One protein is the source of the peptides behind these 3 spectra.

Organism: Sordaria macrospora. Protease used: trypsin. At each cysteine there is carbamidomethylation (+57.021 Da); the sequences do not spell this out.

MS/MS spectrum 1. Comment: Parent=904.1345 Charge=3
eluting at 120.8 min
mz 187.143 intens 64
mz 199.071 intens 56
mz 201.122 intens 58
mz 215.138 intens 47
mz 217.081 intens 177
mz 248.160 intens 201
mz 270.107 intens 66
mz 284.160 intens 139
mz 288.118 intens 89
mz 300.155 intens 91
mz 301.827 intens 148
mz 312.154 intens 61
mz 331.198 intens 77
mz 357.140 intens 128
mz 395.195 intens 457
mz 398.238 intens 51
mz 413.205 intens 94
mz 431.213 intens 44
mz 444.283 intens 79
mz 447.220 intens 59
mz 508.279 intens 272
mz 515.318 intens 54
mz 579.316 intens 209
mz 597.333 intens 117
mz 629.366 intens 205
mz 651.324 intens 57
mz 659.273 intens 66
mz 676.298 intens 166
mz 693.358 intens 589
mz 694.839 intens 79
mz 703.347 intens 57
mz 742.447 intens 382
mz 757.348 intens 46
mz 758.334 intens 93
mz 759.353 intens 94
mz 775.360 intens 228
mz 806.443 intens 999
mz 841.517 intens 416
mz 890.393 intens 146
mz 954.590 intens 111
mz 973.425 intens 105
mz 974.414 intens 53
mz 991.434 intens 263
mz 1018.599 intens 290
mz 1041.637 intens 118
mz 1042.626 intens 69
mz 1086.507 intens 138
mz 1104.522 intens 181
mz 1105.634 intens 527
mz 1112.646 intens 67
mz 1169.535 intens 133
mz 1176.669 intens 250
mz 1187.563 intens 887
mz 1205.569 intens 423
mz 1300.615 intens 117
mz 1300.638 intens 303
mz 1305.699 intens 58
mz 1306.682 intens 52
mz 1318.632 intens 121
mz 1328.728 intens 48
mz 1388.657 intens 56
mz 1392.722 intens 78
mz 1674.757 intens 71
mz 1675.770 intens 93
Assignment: LGEFNDVDTLTLSEASLVINALM[Oxidation]TK
P(correct): 99%
Other contenders: n/a
Labelled peaks: 187.14 -> TL-CO internal; 199.07 -> DT-H2O internal; 201.12 -> LS internal; 215.14 -> TL internal; 217.08 -> DT internal; 248.16 -> y2; 270.11 -> SEA-H2O internal; 288.12 -> SEA internal; 300.16 -> b3; 331.20 -> y3-CH4SO; 395.20 -> y3; 398.24 -> VINA internal; 431.21 -> DTLT internal; 444.28 -> y4-CH4SO; 447.22 -> b4; 508.28 -> y4; 515.32 -> y5-CH4SO; 579.32 -> y5; 659.27 -> b6-NH3; 676.30 -> b6; 693.36 -> y6; 742.45 -> y7-CH4SO; 757.35 -> b7-H2O; 758.33 -> b7-NH3; 775.36 -> b7; 806.44 -> y7; 841.52 -> y8-CH4SO; 890.39 -> b8; 954.59 -> y9-CH4SO; 973.43 -> b9-H2O; 974.41 -> b9-NH3; 991.43 -> b9; 1018.60 -> y9; 1086.51 -> b10-H2O; 1104.52 -> b10; 1105.63 -> y10; 1176.67 -> y11; 1187.56 -> b11-H2O; 1205.57 -> b11; 1300.64 -> b12-H2O; 1305.70 -> y12; 1318.63 -> b12; 1388.66 -> b13-NH3; 1392.72 -> y13; 1674.76 -> b16-H2O; 1675.77 -> b16-NH3

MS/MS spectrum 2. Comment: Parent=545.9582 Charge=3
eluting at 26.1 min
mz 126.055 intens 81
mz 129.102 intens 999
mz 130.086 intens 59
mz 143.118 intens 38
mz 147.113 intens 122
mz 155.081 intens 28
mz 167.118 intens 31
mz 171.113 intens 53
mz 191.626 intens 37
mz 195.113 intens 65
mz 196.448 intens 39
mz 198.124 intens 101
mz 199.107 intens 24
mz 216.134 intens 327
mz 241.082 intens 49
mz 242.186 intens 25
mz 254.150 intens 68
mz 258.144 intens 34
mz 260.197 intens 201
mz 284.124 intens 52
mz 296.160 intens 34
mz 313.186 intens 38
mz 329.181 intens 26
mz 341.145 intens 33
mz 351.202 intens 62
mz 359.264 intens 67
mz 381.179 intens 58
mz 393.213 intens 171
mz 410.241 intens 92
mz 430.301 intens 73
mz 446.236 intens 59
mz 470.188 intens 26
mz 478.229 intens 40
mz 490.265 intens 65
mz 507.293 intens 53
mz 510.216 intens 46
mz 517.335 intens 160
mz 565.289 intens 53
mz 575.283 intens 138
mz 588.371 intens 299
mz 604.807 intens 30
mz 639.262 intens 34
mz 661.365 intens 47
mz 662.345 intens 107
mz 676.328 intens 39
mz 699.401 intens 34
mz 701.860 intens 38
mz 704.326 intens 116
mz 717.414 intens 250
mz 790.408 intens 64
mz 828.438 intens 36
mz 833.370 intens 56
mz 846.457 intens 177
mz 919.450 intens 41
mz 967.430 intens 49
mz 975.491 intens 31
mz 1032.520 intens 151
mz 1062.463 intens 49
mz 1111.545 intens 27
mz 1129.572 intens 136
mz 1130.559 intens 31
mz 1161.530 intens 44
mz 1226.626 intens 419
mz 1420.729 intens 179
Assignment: SKPPPPGEEEASAVLK
P(correct): 98%
Other contenders: n/a
Labelled peaks: 129.10 -> y1-H2O; 130.09 -> y1-NH3; 143.12 -> AV-CO internal; 147.11 -> y1; 155.08 -> PG internal; 167.12 -> PP-CO internal; 171.11 -> AV internal; 195.11 -> PP internal; 198.12 -> b2-H2O; 199.11 -> b2-NH3; 216.13 -> b2; 242.19 -> y2-H2O; 254.15 -> b5++; 258.14 -> SAV internal; 260.20 -> y2; 284.12 -> PGE internal; 296.16 -> b3-NH3; 313.19 -> b3; 329.18 -> ASAV internal; 359.26 -> y3; 381.18 -> PPGE internal; 393.21 -> b4-NH3; 410.24 -> b4; 430.30 -> y4; 446.24 -> PPPPG internal; 478.23 -> PPPGE internal; 490.27 -> b5-NH3; 507.29 -> b5; 510.22 -> PPGEE internal; 517.34 -> y5; 565.29 -> y11++; 575.28 -> PPPPGE internal; 588.37 -> y6; 604.81 -> y12-H2O++; 639.26 -> PPGEEE internal; 661.37 -> b7; 662.35 -> y13++; 699.40 -> y7-H2O; 701.86 -> y14-H2O++; 717.41 -> y7; 790.41 -> b8; 828.44 -> y8-H2O; 846.46 -> y8; 919.45 -> b9; 975.49 -> y9; 1032.52 -> y10; 1129.57 -> y11; 1226.63 -> y12; 1420.73 -> y14

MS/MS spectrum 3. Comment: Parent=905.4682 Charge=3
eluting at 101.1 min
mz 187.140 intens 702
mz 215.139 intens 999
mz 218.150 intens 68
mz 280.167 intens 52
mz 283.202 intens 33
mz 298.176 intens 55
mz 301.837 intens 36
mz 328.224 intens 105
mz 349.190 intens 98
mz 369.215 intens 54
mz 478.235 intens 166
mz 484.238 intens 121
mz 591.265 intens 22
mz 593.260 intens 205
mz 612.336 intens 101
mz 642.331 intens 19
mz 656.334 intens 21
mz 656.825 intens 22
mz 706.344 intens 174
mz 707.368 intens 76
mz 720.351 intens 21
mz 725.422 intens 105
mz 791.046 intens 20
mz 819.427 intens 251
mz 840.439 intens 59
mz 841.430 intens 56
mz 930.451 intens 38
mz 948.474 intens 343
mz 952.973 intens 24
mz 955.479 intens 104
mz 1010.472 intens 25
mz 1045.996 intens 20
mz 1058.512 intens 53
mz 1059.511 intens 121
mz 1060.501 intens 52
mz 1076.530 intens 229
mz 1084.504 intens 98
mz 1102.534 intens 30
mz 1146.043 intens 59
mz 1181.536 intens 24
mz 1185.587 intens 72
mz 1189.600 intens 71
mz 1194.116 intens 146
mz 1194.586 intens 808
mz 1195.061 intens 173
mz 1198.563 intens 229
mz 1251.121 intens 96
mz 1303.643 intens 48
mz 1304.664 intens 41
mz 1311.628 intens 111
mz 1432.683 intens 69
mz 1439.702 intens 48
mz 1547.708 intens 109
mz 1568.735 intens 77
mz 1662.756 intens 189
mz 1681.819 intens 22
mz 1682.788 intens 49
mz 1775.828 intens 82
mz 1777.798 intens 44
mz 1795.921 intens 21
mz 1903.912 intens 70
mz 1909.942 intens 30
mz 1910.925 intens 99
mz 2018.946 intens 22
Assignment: TLIPSLADKIDDENLQELLDEMAK
P(correct): 99%
Other contenders: n/a
Labelled peaks: 215.14 -> b2; 218.15 -> y2; 280.17 -> IPS-H2O internal; 298.18 -> IPS internal; 328.22 -> b3; 349.19 -> y3; 369.22 -> PSLA internal; 478.24 -> y4; 484.24 -> PSLAD internal; 593.26 -> y5; 612.34 -> PSLADK internal; 706.34 -> y6; 819.43 -> y7; 930.45 -> y8-H2O; 948.47 -> y8; 1058.51 -> y9-H2O; 1059.51 -> y9-NH3; 1076.53 -> y9; 1185.59 -> y21-NH3++; 1189.60 -> y10; 1303.64 -> y11; 1432.68 -> y12; 1547.71 -> y13; 1662.76 -> y14; 1775.83 -> y15; 1903.91 -> y16; 2018.95 -> y17

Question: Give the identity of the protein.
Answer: RNA polymerase Rpb4/RPC9 core domain-containing protein (SMACR_04242, A0A8S8ZPD3).

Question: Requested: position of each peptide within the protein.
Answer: SKPPPPGEEEASAVLK (12-27), LGEFNDVDTLTLSEASLVINALMTK (28-52), TLIPSLADKIDDENLQELLDEMAK (119-142).

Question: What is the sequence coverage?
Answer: Of the 146 residues in the protein, the peptides cover 65, or 45%.